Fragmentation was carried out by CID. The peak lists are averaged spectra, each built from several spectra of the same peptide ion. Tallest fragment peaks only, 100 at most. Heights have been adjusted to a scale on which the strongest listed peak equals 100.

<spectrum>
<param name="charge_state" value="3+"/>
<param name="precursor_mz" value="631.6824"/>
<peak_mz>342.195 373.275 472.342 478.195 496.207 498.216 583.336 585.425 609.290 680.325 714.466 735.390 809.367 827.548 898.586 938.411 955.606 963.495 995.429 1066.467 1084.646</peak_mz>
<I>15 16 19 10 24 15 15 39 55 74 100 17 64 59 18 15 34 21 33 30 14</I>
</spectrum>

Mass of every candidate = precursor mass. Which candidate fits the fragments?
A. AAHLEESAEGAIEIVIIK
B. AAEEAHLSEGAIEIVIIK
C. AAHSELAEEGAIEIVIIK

AAHSELAEEGAIEIVIIK, labeled C.

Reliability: very high
Peak identities: int EIV (342.195) | y3 (373.275) | y4 (472.342) | b5-H2O (478.195) | b5 (496.207) | b10^2 (498.216) | y5 (585.425) | b6 (609.290) | b7 (680.325) | y6 (714.466) | b8 (809.367) | y7 (827.548) | y8 (898.586) | b9 (938.411) | y9 (955.606) | b10 (995.429) | b11 (1066.467) | y10 (1084.646)